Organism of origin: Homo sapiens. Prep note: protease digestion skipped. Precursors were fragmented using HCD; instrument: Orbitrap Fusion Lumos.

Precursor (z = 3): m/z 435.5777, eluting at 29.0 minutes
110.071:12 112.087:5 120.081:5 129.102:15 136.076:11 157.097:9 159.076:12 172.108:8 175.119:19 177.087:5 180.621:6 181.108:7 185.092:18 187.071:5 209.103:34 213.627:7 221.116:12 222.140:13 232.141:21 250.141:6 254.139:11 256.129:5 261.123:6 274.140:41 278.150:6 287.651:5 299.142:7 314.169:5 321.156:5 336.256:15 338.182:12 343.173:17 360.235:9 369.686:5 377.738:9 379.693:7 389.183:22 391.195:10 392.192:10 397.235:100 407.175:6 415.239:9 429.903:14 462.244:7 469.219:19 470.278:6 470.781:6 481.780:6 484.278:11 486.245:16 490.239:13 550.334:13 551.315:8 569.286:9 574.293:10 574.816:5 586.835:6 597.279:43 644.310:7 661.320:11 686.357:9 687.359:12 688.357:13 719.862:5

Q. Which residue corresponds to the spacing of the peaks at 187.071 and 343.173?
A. The gap comes to 156.102. The residue that fits is arginine (R), residue mass 156.101.

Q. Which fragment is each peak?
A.
mz,ion
112.087,imm(R-NH3)
136.076,imm(Y)
159.076,a2
175.119,y1
187.071,b2
250.141,b4++
314.169,b5++
321.156,y2-NH3
338.182,y2
343.173,b3
369.686,b6-NH3++
397.235,y9+++
429.903,parent-NH3+++
481.780,y7++
484.278,b8++
550.334,y4
551.315,y8-NH3++
586.835,y9-NH3++

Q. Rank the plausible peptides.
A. DARRQQLVYR
Est. probability: 0.99